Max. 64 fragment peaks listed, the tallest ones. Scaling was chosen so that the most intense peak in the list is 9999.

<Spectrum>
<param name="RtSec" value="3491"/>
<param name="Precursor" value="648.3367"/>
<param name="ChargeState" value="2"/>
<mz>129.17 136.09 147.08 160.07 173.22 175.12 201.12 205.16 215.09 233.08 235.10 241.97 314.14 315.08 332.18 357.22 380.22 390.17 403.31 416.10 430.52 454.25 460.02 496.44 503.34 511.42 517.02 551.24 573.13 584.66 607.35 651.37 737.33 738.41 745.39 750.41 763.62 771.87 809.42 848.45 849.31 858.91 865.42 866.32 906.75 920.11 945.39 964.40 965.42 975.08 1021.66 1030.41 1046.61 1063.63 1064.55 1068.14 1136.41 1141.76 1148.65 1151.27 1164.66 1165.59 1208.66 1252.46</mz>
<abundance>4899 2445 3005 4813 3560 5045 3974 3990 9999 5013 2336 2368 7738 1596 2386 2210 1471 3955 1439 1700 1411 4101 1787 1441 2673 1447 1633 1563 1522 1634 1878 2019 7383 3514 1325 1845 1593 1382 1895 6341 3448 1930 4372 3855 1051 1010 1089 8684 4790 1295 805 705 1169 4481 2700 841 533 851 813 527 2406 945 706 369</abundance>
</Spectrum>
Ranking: {"MTVVQSFLNEK": "50%", "MTVVQSFINEK": "50%"}
Leucine and isoleucine cannot be told apart here.
Measured neutral mass: 1294.659 Da
Peak assignments for the leading candidate:
| m/z | ion |
|---|---|
| 129.17 | y1-18 |
| 147.08 | y1 |
| 205.16 | a2 |
| 215.09 | b2-18 |
| 233.08 | b2 |
| 314.14 | b3-18 |
| 332.18 | b3 |
| 390.17 | y3 |
| 403.31 | a4 |
| 503.34 | y4 |
| 737.33 | y6 |
| 738.41 | y6 isotope |
| 865.42 | y7 |
| 964.40 | y8 |
| 965.42 | y8 isotope |
| 1046.61 | y9-17 |
| 1063.63 | y9 |
| 1064.55 | y9 isotope |
| 1164.66 | y10 |
| 1165.59 | y10 isotope |

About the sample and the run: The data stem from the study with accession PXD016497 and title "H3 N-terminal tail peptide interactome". The sample derives from Xenopus laevis. Recorded for this sample: material: egg extract; extract: biotinylated H3.3 N-terminal tail peptide pull-down, streptavidin beads. The protease used was trypsin. MS2 spectra: HCD, acquired on Orbitrap Fusion. MS2 resolution: low (0.5 m/z tolerance).